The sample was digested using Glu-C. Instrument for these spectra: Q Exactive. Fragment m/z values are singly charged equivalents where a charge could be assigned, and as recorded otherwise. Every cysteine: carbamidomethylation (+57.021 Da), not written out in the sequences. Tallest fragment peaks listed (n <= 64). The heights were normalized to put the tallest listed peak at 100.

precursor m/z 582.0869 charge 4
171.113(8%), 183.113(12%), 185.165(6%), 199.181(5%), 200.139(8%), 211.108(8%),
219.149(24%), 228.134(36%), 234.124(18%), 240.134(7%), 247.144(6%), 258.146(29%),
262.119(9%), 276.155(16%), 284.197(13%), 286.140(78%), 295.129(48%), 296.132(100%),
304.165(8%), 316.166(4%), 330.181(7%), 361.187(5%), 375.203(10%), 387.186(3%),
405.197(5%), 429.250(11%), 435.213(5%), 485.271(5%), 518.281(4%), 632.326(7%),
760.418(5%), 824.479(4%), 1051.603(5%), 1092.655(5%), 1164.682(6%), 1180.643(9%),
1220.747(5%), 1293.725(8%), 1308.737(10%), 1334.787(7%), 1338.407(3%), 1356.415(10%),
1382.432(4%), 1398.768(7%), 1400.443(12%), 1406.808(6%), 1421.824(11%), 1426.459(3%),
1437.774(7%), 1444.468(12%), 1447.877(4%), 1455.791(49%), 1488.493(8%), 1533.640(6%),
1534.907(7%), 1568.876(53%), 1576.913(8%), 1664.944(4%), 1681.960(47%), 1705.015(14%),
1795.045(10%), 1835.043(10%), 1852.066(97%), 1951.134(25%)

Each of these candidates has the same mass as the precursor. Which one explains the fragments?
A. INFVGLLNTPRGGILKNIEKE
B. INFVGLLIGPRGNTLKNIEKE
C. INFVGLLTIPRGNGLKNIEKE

Option B.

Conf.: confident, 99%
Interpreted peaks:
y2	276.155
y3	405.197
y4	518.281
y5	632.326
y6	760.418
y12	1398.768
y13	1455.791
y14	1568.876
y15	1681.960
y16	1795.045
y17	1852.066
y18	1951.134
b2	228.134
b3	375.203
y2-H2O	258.146
y3-H2O	387.186
y13-H2O	1437.774
y15-NH3	1664.944
y17-NH3	1835.043
b2-NH3	211.108
a2	200.139
GL internal	171.113
FV-CO internal	219.149
NF-CO internal	234.124
FV internal	247.144
NF internal	262.119
GLL internal	284.197
FVG internal	304.165
NFV internal	361.187
KNIE internal	485.271